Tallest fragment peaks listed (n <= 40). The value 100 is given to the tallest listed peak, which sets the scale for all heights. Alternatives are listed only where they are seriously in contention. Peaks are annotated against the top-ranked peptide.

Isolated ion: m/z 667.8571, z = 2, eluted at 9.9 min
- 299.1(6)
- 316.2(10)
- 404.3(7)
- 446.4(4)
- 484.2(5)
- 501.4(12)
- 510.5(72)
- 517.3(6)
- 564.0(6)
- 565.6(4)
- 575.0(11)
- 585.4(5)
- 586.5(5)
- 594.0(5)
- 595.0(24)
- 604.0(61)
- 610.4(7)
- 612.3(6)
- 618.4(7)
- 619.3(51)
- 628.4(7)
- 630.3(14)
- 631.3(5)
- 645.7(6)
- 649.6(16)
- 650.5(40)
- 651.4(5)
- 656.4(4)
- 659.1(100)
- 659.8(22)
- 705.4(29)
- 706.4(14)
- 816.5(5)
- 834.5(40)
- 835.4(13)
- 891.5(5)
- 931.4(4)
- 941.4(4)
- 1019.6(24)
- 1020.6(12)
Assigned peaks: 404.3: y3 +TRK | 517.3: y4 +I | 618.4: y5 +T | 705.4: y6 +S | 834.5: y7 +E | 1019.6: y9 +GK | 510.5: y9(2+) | 575.0: y10(2+) +E | 316.2: b2 +WE | 630.3: b5 +GKE | 931.4: b8 +STI | 595.0: b10(2+) +TR | 816.5: y7-H2O | 299.1: b2-NH3 | 484.2: b4-NH3 | 612.3: b5-H2O | 501.4: y9-H2O(2+) or b4 | 659.1: p-H2O(2+) | 631.3: b5 13C | 706.4: y6 13C | 835.4: y7 13C | 1020.6: y9 13C
Candidate sequences:
#1 WEGKESTITRK, secure
Mods: none; Elemental formula: C58H95N17O19; Theoretical neutral mass: 1333.6990 Da; Matched intensity: 62%; Bonds covered: 8 of 10; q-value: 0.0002

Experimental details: Sample: Rattus norvegicus. Sample details: strain: Brown Norway; material: retina. Enzyme: trypsin. Run on LTQ Orbitrap Velos. Expect fragment mass errors of up to 0.5 m/z.